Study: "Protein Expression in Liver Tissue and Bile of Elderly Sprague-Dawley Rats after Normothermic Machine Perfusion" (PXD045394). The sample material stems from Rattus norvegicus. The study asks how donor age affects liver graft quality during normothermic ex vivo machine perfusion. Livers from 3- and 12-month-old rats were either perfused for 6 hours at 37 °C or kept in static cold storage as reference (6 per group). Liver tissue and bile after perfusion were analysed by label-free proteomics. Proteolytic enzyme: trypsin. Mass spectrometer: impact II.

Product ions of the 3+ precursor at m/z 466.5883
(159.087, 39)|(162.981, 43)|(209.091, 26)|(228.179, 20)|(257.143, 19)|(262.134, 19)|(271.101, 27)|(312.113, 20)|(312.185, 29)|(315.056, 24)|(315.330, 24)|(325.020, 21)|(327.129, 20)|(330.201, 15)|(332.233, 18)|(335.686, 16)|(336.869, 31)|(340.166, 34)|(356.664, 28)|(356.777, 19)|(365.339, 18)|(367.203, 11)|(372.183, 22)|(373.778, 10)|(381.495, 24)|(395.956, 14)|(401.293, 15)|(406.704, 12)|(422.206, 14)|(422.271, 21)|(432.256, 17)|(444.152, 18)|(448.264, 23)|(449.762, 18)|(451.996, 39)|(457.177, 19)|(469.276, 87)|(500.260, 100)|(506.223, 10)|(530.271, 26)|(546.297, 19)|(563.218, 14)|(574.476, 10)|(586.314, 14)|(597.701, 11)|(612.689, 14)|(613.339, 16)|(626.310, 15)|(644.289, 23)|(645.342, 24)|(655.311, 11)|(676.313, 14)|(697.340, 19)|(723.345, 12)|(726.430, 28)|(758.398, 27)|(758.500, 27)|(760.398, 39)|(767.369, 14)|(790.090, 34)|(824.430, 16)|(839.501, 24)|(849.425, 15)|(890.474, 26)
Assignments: 500.260: y_5; 613.339: y_6; 726.430: y_7; 839.501: y_8
Candidate sequences:
* SSWTPLLLGNPGR: 0.90
Mods: none; Monoisotopic mass: 1396.7463 Da; Bond coverage: 4 of 12; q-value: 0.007; Measured neutral mass: 1396.743 Da